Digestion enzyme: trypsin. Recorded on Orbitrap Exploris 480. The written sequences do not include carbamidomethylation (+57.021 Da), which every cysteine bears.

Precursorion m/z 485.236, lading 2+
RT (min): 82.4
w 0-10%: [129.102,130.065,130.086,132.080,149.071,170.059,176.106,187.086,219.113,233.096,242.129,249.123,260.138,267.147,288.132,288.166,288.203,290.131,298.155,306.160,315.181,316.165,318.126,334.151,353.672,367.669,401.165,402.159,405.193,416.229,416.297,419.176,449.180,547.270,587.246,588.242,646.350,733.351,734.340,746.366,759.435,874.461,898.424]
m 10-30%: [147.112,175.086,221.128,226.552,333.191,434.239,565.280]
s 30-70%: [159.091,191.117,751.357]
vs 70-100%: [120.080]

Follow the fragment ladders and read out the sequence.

The 2+ precursor at m/z 485.236 corresponds to a neutral mass of 968.457 Da.

y ladder from the C-terminus, baseline water + proton = 19.018:
y1 147.112: +128.094 = K
y2 333.191: +186.079 = W
y3 434.239: +101.048 = T
y4 565.280: +131.041 = M
y5 751.357: +186.077 = W
y6 898.424: +147.067 = F
Last y ion to whole peptide (MH+): 71.04 = A

The b series goes from the N-terminus, and its starting value is a proton (1.007):
b2 219.113: +218.106 = a gap, perhaps A + F
b3 405.193: +186.080 = W

The matched sequence, AFWMTWK, has a theoretical mass of 968.458 Da.

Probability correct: 99%
Assigned peaks: 147.112 y1 | 333.191 y2 | 434.239 y3 | 565.280 y4 | 751.357 y5 | 898.424 y6 | 219.113 b2 | 405.193 b3 | 129.102 y1-H2O | 130.086 y1-NH3 | 315.181 y2-H2O | 316.165 y2-NH3 | 416.229 y3-H2O | 547.270 y4-H2O | 733.351 y5-H2O | 367.669 y5-NH3 2+ | 191.117 a2 | 233.096 int. MT | 260.138 int. TW-CO | 288.132 int. TW | 290.131 int. WM-CO | 318.126 int. WM | 401.165 int. WMT-H2O | 419.176 int. WMT | 120.080 imm(F) | 159.091 imm(W)